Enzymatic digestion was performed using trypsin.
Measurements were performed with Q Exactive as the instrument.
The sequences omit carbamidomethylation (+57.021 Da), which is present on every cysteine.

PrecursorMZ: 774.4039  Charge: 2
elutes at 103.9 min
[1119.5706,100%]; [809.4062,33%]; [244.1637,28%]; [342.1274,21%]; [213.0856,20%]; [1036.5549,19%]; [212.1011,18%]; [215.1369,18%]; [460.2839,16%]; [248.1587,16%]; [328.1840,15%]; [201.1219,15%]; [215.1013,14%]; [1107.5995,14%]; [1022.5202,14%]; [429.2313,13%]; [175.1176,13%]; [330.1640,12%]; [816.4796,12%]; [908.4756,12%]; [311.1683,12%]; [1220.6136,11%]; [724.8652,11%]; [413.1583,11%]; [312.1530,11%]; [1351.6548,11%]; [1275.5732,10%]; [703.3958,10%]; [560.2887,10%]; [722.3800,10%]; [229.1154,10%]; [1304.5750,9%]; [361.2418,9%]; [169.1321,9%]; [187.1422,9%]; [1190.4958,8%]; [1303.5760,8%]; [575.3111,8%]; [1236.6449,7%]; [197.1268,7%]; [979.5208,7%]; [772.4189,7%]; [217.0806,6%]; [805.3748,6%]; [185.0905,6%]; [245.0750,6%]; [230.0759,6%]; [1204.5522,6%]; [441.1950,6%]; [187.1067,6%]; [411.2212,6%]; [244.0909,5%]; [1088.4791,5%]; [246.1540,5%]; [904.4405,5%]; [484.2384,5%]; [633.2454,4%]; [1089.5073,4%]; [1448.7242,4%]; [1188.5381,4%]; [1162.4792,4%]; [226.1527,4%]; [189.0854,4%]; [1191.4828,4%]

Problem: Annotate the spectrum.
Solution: 248.1587 (y2+); 361.2418 (y3+); 703.3958 (y6+); 816.4796 (y7+); 979.5208 (y8+); 1036.5549 (y9+); 1107.5995 (y10+); 1236.6449 (y11+); 1351.6548 (y12+); 1448.7242 (y13+); 724.8652 (y13++); 197.1268 (b2+); 312.1530 (b3+); 441.1950 (b4+); 1088.4791 (b10+); 169.1321 (a2+); 342.1274 (PDE internal); 633.2454 (PDEAGY internal)

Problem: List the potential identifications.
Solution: {"VPDEAGYINEVLTK": "confident, 99%"}

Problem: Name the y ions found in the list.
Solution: y2, y3, y6, y7, y8, y9, y10, y11, y12 and y13.

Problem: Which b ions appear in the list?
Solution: b2, b3, b4 and b10.